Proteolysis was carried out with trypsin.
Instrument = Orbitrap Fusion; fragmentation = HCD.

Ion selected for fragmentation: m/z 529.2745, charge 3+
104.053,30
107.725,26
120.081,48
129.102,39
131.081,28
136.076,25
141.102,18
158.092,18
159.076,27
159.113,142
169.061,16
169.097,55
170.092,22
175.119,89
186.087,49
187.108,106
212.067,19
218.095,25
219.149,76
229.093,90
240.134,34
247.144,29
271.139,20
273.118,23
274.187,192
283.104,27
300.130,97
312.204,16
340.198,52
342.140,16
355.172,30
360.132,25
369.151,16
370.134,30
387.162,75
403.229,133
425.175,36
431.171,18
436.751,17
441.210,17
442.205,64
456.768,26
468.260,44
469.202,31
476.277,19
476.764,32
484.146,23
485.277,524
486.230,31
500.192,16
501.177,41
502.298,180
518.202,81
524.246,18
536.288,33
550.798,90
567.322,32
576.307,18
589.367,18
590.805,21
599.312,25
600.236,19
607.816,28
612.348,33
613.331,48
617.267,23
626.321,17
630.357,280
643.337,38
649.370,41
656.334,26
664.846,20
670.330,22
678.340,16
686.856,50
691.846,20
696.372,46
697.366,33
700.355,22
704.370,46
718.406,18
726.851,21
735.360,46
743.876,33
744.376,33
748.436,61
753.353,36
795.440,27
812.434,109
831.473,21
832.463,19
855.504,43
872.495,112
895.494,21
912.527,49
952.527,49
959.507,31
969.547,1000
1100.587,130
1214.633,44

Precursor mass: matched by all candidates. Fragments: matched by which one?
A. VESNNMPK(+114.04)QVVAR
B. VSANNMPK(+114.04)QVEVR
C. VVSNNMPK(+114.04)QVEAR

Answer: B
Matches among the b and y ions: 2 for A, 19 for B and 2 for C.

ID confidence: secure
Labelled peaks: 175.119 y1 | 274.187 y2 | 403.229 y3 | 502.298 y4 | 630.357 y5 | 872.495 y6 | 436.751 y6++ | 969.547 y7 | 485.277 y7++ | 1100.587 y8 | 550.798 y8++ | 1214.633 y9 | 607.816 y9++ | 664.846 y10++ | 700.355 y11++ | 743.876 y12++ | 187.108 b2 | 486.230 b5 | 617.267 b6 | 158.092 y1-NH3 | 612.348 y5-H2O | 613.331 y5-NH3 | 952.527 y7-NH3 | 476.277 y7-H2O++ | 476.764 y7-NH3++ | 599.312 y9-NH3++ | 656.334 y10-NH3++ | 691.846 y11-NH3++ | 735.360 y12-NH3++ | 169.097 b2-H2O | 240.134 b3-H2O | 469.202 b5-NH3 | 159.113 a2 | 131.081 int(SA-CO) | 159.076 int(SA) | 186.087 int(AN) | 229.093 int(NN) | 273.118 int(SAN) | 300.130 int(ANN) | 312.204 int(PK(+114.04)-CO) | 340.198 int(PK(+114.04)) | 360.132 int(NNM) | 387.162 int(SANN) | 431.171 int(ANNM) | 468.260 int(PK(+114.04)Q) | 567.322 int(PK(+114.04)QV) | 696.372 int(PK(+114.04)QVE) | 795.440 int(PK(+114.04)QVEV) | 104.053 imm. M | 744.376 y12++ M+1